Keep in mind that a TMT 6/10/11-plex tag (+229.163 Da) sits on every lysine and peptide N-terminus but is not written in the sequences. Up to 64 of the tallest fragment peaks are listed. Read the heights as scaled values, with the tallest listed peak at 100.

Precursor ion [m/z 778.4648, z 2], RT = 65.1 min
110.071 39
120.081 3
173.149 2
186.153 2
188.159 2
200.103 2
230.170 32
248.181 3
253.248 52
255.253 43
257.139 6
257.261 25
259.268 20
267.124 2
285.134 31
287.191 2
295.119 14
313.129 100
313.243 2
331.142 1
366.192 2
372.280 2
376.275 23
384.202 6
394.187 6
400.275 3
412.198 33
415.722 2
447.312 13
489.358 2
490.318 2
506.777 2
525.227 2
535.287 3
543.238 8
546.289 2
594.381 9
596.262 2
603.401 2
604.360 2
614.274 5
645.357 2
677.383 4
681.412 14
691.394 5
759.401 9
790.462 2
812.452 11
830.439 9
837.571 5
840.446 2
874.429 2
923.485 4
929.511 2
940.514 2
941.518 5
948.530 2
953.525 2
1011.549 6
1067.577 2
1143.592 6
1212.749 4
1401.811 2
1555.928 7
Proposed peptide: GLYNYLNLK
Posterior probability: 0.90
Theoretical neutral mass: 1554.9176 Da
Matched intensity: 15%
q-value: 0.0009
From protein: Cytochrome P450 (KIW84_045014, A0A9D4XK08)
Protein's organism: Pisum sativum
Order not shown by the fragments: Y3-N4
Annotated peaks: 230.170 (whole tag); 287.191 (b1); 372.280 (a2); 376.275 (y1); 400.275 (b2); 489.358 (y2); 603.401 (y3); 677.383 (b4); 812.452 (a5); 840.446 (b5); 953.525 (b6); 1067.577 (b7); 1555.928 (prec)

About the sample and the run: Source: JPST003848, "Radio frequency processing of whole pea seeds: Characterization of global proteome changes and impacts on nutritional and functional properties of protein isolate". The sample is from Lathyrus oleraceus subsp. oleraceus. Sample conditions: material: seed protein isolate. Digestion protease: trypsin. Measured on Q Exactive.